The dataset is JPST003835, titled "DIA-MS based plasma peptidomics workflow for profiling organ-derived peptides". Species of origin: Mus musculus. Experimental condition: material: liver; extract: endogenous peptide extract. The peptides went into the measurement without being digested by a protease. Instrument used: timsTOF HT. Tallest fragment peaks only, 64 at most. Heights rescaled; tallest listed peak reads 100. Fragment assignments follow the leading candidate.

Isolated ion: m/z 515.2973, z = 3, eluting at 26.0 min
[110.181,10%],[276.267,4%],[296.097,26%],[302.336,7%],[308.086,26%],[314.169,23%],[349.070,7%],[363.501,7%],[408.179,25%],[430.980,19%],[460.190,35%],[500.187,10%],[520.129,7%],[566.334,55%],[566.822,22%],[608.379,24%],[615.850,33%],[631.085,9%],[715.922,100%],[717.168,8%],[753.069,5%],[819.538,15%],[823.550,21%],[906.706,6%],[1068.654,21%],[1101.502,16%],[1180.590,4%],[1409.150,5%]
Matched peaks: 408.18 y3 +LM(+15.99)E; 566.33 y9^2+; 615.85 y10^2+ +V; 715.92 y12^2+ +SL; 314.17 b3 +(+42.01)-ASL
First choice: (+42.01)-ASLVPLKEKKLM(+15.99)E - 90%
PTMs: acetylation on the N-terminus and oxidation on M12 | Precursor mass error: +0.6 ppm | Intensity explained: 43% | Bond coverage: 4 of 12 | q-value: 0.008 | Source protein: ATP synthase F(0) complex subunit f, mitochondrial (Atp5mf, P56135) | Order not fixed by the main ion series: S2-L3, P5-K10, L11-E13